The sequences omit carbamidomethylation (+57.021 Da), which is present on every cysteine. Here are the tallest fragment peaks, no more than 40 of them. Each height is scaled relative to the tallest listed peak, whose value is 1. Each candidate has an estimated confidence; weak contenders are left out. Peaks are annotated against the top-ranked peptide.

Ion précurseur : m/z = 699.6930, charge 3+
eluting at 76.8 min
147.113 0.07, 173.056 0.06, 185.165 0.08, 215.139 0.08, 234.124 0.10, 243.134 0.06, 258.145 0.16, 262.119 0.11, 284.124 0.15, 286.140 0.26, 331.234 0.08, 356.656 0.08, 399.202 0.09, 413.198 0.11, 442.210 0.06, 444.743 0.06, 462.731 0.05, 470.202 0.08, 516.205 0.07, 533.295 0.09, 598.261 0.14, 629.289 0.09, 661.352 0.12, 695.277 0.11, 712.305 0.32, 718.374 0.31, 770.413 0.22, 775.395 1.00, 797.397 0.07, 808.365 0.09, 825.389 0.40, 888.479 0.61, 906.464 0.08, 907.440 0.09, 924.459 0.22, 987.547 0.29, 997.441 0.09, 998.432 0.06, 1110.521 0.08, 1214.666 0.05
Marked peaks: y1 (147.11); y3 (331.23); y5 (533.30); y7 (661.35); y8 (718.37); y9 (775.40); y10 (888.48); y10++ (444.74); y11 (987.55); y13 (1214.67); y18++ (906.46); b2 (173.06); b3 (286.14); b9 (997.44); b10 (1110.52); a3 (258.15); internal PAD (284.12); internal PADW (470.20); internal PADWQ (598.26); internal PADWQN (712.31)
Candidates, best first:
#1 DGIPADWQNIVIGGGASDAIK, 0.99
Modifications: none | Calculated mass: 2096.0538 Da | Share of listed intensity explained: 64% | Bonds covered: 12 of 20 | Source protein: alanine transaminase (PSYICH_LOCUS15622, A0A9P0GGT7) | Taxon: Psylliodes chrysocephalus

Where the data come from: Taxon: Psylliodes chrysocephalus. The study asks whether the microRNA pathway regulates obligatory summer dormancy (aestivation) in the cabbage stem flea beetle. Female adults fed dsRNA against Dicer-1 and Drosha, or control dsRNA against GFP, were sampled before aestivation (5 days) and during aestivation (15 days), with controls also at 30 days. Whole-body proteomes were compared by label-free quantification. Conditions of this sample: material: whole body, adult females (pool of 4). The digesting enzyme was trypsin. These are HCD spectra acquired on Q Exactive.